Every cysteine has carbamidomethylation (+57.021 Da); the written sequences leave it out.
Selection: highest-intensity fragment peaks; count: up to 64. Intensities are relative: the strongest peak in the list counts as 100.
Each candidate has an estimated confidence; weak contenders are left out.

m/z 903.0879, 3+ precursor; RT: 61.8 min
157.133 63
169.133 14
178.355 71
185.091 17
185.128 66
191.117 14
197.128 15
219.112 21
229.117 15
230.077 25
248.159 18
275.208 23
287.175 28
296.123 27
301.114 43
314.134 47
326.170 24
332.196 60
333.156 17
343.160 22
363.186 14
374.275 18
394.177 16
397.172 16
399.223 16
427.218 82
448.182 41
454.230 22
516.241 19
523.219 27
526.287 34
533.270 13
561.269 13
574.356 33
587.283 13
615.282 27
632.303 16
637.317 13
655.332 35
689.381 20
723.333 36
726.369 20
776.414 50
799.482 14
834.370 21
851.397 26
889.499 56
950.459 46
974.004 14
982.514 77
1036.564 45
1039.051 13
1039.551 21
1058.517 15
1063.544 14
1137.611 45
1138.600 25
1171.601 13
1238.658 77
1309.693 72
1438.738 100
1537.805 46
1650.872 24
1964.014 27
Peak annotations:
* 248.159 = y2 +TK
* 363.186 = y3 +D
* 523.219 = y4 +C
* 723.333 = y6 +SL
* 851.397 = y7 +Q
* 950.459 = y8 +V
* 1063.544 = y9 +L
* 834.370 = y7-17
* 394.177 = b3-18
Top hit: YTFMYQEPMPVEQLVQSLCDTK
Certainty: 0.90
Lower-ranked matches: n/a
Molecular formula: C120H183N27O38S3; Precursor mass error: +1.4 ppm; Matched intensity: 11%; Order not fixed by the main ion series: Y1-Q13, S17-L18, T21-K22

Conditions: The sample comes from Arabidopsis thaliana. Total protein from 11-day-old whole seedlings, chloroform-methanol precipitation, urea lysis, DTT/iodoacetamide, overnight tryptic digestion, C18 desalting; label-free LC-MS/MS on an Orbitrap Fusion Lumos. Conditions of this sample: material: whole seedlings; time: 11 days old. The proteins had been digested by trypsin. Note that the data were acquired on Orbitrap Fusion Lumos with HCD fragmentation.